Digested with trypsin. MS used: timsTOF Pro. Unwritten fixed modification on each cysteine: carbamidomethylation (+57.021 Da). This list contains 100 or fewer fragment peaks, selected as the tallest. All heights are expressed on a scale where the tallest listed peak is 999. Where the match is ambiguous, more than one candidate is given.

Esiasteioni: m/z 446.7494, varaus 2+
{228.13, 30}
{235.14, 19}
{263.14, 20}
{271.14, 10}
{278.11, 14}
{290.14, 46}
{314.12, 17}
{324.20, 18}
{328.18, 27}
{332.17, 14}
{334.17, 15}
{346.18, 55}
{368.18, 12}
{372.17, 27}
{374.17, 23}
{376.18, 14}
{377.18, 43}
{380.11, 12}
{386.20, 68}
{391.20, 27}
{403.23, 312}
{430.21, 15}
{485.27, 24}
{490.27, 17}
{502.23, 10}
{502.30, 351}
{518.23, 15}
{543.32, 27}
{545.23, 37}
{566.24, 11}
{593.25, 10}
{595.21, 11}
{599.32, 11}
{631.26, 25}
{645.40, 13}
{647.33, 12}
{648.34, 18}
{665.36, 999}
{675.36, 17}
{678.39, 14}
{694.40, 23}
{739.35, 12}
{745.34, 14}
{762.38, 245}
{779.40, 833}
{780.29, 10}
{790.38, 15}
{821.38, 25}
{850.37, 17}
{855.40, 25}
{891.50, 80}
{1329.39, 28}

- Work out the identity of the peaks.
  * 290.14 = y(2) +DR
* 403.23 = y(3) +L
* 502.30 = y(4) +V
* 665.36 = y(5) +Y
* 779.40 = y(6) +N
* 228.13 = b(2) +IN
* 391.20 = b(3) +Y
* 490.27 = b(4) +V
* 386.20 = y(3)-NH3
* 485.27 = y(4)-NH3
* 648.34 = y(5)-NH3
* 762.38 = y(6)-NH3
* 374.17 = b(3)-NH3
* 263.14 = int YV
* 278.11 = int NY
* 377.18 = int NYV

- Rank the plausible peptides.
  INYVLDR
Posterior probability: 0.99

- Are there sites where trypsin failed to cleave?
  Missed cleavages: none.

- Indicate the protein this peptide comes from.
  SusC/RagA family protein (BKM63_13130, A0A1J7CP80), residues 896 to 902 (other genes whose proteins hold it: 1).